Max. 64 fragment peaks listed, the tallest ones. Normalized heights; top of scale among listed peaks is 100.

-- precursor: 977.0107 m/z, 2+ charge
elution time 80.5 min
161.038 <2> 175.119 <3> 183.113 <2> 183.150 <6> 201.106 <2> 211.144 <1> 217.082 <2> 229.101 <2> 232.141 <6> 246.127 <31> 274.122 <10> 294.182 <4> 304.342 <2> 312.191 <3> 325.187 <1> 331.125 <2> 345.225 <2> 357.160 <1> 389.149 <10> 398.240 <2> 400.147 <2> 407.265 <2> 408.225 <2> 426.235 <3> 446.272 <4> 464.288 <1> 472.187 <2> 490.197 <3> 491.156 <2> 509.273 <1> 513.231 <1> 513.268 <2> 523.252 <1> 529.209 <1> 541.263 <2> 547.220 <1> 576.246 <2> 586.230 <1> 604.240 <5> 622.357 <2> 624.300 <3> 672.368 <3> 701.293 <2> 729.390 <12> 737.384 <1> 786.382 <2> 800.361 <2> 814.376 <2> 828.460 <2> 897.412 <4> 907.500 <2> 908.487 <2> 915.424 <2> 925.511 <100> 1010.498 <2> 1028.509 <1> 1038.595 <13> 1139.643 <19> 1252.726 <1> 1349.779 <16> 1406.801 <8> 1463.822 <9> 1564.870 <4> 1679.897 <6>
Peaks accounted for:
175.119: y1
232.141: y2
345.225: y3
446.272: y4
672.368: y6
729.390: y7
828.460: y8
925.511: y9
1038.595: y10
1139.643: y11
1252.726: y12
1349.779: y13
1406.801: y14
1463.822: y15
1564.870: y16
1679.897: y17
274.122: b2
389.149: b3
490.197: b4
547.220: b5
604.240: b6
701.293: b7
814.376: b8
915.424: b9
1028.509: b10
907.500: y9-H2O
908.487: y9-NH3
472.187: b4-H2O
529.209: b5-H2O
586.230: b6-H2O
897.412: b9-H2O
1010.498: b10-H2O
246.127: a2
576.246: a6
786.382: a8
183.150: internal PI-CO
211.144: internal PI
217.082: internal DT
294.182: internal PIT-H2O
312.191: internal PIT
325.187: internal GGPI
331.125: internal DTGG
First choice: C[Carbamidomethyl]IDTGGPITIPVGPETLGR
Confidence: 0.99
Modifications: carbamidomethylation on C1; Monoisotopic mass: 1952.0037 Da; Share of listed intensity explained: 88%; Bond coverage: 16 of 18; Measured neutral mass: 1952.007 Da

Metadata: Digestion protease: trypsin. Instrument of acquisition: Q Exactive.